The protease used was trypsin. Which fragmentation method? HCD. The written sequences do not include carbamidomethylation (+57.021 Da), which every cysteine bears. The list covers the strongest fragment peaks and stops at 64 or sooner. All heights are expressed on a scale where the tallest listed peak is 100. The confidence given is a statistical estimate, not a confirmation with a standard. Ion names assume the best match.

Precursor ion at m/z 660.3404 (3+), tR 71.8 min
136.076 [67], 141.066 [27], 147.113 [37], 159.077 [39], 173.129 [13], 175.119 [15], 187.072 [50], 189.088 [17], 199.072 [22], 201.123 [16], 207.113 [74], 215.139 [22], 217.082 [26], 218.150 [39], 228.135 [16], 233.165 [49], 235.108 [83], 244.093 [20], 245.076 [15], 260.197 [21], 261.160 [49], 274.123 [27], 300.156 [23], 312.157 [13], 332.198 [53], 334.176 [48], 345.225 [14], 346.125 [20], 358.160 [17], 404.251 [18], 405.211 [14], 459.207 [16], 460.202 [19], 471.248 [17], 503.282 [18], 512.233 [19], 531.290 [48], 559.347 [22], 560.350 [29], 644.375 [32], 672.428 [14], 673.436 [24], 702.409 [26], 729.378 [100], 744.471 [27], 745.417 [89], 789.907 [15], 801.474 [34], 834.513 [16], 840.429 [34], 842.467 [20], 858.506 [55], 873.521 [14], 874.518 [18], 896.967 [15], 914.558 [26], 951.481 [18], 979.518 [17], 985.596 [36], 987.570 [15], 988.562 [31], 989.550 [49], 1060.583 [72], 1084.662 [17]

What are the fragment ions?
147.11 (y1) | 159.08 (a2) | 187.07 (b2) | 201.12 (y2-17) | 218.15 (y2) | 244.09 (internal GDA) | 300.16 (b3) | 346.13 (internal TDE) | 358.16 (internal DEL) | 459.21 (internal ELTD) | 471.25 (internal DELL) | 503.28 (y5) | 512.23 (internal PELGD) | 729.38 (y7) | 789.91 (y14^2) | 840.43 (y15^2) | 842.47 (y8) | 896.97 (y16^2) | 979.52 (y9)

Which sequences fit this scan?
GELTDELLEHIPELGDAK
Confidence: 99%
Likely interfering peptide: AYVALVEELIAK/2 at m/z 659.89, with 235.11 (b2) | 334.18 (b3) | 405.21 (b4) | 702.41 (y6) | 801.47 (y7) | 914.56 (y8) | 985.60 (y9) | 1084.66 (y10)